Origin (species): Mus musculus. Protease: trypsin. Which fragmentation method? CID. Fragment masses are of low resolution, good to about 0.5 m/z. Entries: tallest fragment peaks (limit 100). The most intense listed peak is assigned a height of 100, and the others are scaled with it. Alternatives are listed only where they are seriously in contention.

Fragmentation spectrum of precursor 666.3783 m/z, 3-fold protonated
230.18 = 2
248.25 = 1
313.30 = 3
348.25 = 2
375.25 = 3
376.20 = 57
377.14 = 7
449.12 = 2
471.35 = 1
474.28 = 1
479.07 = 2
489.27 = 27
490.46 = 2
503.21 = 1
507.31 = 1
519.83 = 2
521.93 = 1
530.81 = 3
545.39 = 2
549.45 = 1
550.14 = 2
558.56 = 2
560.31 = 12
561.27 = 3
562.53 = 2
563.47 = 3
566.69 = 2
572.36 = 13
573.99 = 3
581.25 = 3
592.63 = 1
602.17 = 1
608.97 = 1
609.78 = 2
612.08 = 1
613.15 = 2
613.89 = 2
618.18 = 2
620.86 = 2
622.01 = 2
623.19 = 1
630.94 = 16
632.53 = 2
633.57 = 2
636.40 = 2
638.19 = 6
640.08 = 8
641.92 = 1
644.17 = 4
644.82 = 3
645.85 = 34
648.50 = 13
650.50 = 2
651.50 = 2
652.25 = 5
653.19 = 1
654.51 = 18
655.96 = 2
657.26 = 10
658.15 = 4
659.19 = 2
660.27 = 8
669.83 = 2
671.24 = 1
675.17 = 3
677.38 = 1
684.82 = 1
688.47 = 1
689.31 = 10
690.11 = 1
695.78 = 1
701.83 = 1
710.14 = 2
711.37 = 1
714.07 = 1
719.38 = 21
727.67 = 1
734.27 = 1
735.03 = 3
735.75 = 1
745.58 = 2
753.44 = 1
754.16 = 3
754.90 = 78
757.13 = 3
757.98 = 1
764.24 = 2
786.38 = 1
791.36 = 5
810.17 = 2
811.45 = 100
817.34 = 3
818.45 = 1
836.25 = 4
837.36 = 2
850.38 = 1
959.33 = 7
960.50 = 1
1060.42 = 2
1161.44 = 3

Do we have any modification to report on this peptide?
Yes, as follows: a TMT 6/10/11-plex tag on the N-terminus and a TMT 6/10/11-plex tag on K14.

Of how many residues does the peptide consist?
A total of 14 residues.

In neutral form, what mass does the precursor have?
1996.113 Da = 3 × (m/z − 1.00728).

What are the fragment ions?
376.20 y1 +K(+229.16), 489.27 y2 +L, 560.31 y3 +A, 689.31 y4 +E, 836.25 y5 +F, 519.83 y7²⁺ +TT, 648.50 y10²⁺ +SAV, 959.33 b7, 530.81 b8²⁺ +T, 1161.44 b9 +T, 581.25 b9²⁺, 654.51 b10²⁺ +F, 719.38 b11²⁺ +E, 754.90 b12²⁺ +A, 811.45 b13²⁺ +L, 572.36 b9-H2O²⁺, 645.85 b10-H2O²⁺, 377.14 y1 13C, 490.46 y2 13C, 561.27 y3 13C, 837.36 y5 13C, 960.50 b7 13C

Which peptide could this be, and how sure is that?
{"(+229.16)-ITEESAVTTFEALK(+229.16)": "99%"}

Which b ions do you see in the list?
b7, b8, b9, b10, b11, b12 and b13.

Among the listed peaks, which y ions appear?
y1, y2, y3, y4, y5, y7 and y10.